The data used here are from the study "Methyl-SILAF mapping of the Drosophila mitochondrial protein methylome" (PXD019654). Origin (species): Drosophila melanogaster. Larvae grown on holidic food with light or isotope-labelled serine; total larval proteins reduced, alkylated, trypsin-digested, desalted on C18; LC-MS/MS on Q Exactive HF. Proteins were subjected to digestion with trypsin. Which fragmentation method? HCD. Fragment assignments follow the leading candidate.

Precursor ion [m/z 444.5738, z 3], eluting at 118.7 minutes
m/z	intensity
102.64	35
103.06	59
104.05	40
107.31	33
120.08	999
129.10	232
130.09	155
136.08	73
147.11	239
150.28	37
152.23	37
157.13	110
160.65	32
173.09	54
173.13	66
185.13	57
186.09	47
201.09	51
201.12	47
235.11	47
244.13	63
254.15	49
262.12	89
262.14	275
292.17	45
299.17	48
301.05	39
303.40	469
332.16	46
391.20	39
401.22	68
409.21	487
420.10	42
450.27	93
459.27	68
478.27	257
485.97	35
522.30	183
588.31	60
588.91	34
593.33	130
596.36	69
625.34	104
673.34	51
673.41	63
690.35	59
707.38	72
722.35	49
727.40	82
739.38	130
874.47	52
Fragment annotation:
120.08  immonium F
409.21  y3
262.14  y2
478.27  b4
147.11  y1
129.10  y1-H2O
522.30  y4
130.09  y1-NH3
739.38  b6
593.33  y5
157.13  AI-CO internal
625.34  b5
450.27  a4
262.12  FN internal
136.08  immonium Y
707.38  y6
244.13  y2-H2O
690.35  y6-NH3
185.13  AI internal
722.35  b6-NH3
299.17  NAI internal
186.09  NA internal
292.17  b2
391.20  y3-H2O
Putative peptide: KYSVFNAIFDK (0.99)
Modified residues: none | Molecular formula: C64H94N14O17 | Cleavages seen: 8 of 10 | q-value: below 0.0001 | Stretches of unproven order: K1-Y2, S3-V4